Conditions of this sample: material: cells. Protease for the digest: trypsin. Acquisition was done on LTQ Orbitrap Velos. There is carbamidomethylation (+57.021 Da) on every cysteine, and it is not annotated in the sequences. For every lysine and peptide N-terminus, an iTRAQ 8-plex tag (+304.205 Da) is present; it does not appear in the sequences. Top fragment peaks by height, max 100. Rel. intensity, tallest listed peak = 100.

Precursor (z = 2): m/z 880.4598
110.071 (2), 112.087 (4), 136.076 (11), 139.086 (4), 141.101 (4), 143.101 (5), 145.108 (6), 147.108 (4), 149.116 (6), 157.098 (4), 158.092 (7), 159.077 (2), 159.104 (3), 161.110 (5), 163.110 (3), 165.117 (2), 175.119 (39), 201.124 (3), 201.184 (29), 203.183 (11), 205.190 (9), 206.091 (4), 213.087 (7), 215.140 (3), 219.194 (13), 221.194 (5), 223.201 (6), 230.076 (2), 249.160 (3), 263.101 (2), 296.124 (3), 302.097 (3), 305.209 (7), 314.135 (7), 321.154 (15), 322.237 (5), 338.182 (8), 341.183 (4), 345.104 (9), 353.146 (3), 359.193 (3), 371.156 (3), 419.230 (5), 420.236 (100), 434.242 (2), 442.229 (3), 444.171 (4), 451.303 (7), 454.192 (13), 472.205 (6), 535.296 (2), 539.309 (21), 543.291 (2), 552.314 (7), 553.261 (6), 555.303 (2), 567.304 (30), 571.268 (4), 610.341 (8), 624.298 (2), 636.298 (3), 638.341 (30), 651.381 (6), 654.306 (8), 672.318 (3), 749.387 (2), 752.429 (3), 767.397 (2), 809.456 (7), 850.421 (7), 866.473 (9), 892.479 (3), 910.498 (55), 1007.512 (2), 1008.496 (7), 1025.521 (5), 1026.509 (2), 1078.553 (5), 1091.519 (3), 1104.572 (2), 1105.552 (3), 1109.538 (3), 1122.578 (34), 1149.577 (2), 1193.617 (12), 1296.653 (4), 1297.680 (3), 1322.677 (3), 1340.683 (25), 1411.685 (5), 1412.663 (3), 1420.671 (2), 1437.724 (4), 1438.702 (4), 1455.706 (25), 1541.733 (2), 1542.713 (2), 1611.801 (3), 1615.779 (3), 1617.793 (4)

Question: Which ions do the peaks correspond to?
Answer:
mz,ion
420.236,b1
910.498,y8
175.119,y1
1122.578,y10
638.341,b3
567.304,b2
1340.683,y12
539.309,a2
321.154,y2-NH3
1193.617,y11
136.076,immonium Y
338.182,y2
610.341,a3
314.135,PDT internal
213.087,PD internal
850.421,b5
1008.496,b7
552.314,y4
158.092,y1-NH3
809.456,y7
472.205,PDTGT internal
651.381,y5
1025.521,y9
112.087,immonium R-NH3
571.268,PDTGTV internal
1091.519,b8-H2O
892.479,y8-H2O
359.193,TGTV internal
1322.677,y12-H2O
201.124,TV internal
1109.538,b8
1105.552,y10-NH3
371.156,PDTG internal
296.124,PDT-H2O internal
752.429,y6
215.140,TL internal
1104.572,y10-H2O
159.077,TG internal
434.242,y3-NH3
1007.512,y9-H2O

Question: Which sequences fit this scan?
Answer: DFAPDTGTVTLYR [0.99]

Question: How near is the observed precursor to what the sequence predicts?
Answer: The calculated m/z comes out at 880.4620, for an error of -2.5 ppm.

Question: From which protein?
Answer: pyruvate carboxylase (PYC2, B7GA98), residues 445 to 457.

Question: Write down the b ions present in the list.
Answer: b1, b2, b3, b5, b7 and b8.